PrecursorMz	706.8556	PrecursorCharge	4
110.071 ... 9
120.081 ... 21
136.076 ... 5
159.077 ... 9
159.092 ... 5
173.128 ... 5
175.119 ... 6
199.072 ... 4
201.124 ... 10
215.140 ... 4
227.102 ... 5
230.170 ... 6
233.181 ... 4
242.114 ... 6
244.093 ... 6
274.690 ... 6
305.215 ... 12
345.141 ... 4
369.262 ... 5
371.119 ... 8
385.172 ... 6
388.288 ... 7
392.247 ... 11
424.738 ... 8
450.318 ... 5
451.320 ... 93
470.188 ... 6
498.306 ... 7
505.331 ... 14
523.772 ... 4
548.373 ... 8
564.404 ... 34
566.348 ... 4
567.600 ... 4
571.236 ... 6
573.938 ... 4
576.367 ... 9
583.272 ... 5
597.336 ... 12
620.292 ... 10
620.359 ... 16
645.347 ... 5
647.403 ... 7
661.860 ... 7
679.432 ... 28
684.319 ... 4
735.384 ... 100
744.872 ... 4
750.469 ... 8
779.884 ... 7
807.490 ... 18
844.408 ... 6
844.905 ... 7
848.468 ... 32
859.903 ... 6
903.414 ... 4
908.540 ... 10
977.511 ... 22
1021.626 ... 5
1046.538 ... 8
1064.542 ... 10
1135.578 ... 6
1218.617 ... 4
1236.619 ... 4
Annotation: 451.320 = y1; 564.404 = y2; 679.432 = y3; 750.469 = y4; 807.490 = y5; 908.540 = y6; 1021.626 = y7; 661.860 = y10++; 392.247 = b1; 505.331 = b2; 620.359 = b3; 735.384 = b4; 848.468 = b5; 977.511 = b6; 1064.542 = b7; 1135.578 = b8; 1236.619 = b9; 1046.538 = b7-H2O; 1218.617 = b9-H2O; 159.077 = SA internal; 173.128 = TV-CO internal; 201.124 = TV internal; 215.140 = LT internal; 244.093 = GAD internal; 345.141 = TGAD internal; 305.215 = tag ion
Best candidate: (tmtpro)-SLDDLESATVS(ph)DGELTGADLK(tmtpro)
Match probability: 80%
Alternatives: (tmtpro)-SLDDLESAT(ph)VSDGELTGADLK(tmtpro) (prob. 15%)
Source protein: Regulator of G-protein signaling 12 (RGS12, O14924); Residues: 661-681; Taxon: Homo sapiens

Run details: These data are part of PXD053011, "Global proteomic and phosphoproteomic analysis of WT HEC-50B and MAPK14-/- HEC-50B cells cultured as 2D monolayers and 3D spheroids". The sample comes from Homo sapiens. Sample conditions: strain: HEC-50B; material: cells; time: 12 days culture; extract: phosphopeptides (Fe-NTA enrichment); mixed conditions: wild type and MAPK14 knockout, 2D monolayer and 3D spheroid; fraction: 1. Proteins were subjected to digestion with trypsin. Note that the data were acquired on Orbitrap Exploris 480 with HCD fragmentation.